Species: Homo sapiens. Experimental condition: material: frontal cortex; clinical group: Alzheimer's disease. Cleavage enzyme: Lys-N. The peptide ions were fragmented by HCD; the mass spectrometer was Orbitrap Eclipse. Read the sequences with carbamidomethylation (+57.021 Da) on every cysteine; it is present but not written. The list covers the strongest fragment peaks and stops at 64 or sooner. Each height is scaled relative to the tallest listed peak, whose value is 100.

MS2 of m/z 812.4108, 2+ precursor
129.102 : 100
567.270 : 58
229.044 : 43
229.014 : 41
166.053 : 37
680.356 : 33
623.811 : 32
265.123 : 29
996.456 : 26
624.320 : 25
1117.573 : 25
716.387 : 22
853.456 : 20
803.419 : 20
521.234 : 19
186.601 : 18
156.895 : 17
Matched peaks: 166.053 [y1+ +M(+15.99)], 265.123 [y2+ +V], 853.456 [y7+], 567.270 [b10++], 623.811 [b11++ +L], 680.356 [b12++ +L]
Top candidate: KNPNTSEPQHLLVM(+15.99) [0.90]
Modifications: oxidation on M14
Intensity explained: 37%
Backbone bonds with an ion: 5 of 13
Protein match: Sodium/potassium-transporting ATPase subunit alpha-1 (ATP1A1, P05023)
Protein's organism: Homo sapiens
Neutral mass: 1622.807 Da